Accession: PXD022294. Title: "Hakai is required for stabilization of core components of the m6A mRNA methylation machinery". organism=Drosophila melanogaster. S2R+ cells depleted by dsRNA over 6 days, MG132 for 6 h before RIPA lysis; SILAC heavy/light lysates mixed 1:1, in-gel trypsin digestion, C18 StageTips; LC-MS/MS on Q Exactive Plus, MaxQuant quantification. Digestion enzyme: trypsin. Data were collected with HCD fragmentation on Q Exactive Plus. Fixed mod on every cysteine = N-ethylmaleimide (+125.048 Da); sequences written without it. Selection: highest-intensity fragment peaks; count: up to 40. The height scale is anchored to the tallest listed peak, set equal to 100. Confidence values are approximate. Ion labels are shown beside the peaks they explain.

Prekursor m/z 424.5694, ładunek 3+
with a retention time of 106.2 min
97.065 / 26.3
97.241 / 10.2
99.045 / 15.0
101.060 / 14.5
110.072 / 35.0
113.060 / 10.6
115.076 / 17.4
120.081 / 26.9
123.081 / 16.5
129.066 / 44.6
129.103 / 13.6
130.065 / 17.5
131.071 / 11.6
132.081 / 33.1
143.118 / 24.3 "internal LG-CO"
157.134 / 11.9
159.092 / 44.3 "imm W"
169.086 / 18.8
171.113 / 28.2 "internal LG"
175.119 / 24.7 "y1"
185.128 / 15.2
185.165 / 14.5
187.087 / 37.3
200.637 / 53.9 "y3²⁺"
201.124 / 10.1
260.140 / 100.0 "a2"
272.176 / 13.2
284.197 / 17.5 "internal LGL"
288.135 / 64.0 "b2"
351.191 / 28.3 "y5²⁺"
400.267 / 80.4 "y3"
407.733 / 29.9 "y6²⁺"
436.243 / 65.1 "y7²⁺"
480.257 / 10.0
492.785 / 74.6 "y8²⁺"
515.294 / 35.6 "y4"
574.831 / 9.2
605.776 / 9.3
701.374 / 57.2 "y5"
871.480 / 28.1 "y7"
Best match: TWLGLWDPKR (high, 99%)
Mods: none
Backbone bonds with an ion: 7 of 9
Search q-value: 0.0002
Precursor neutral mass: 1270.686 Da
Residues whose order the peaks leave open: T1-W2, P8-K9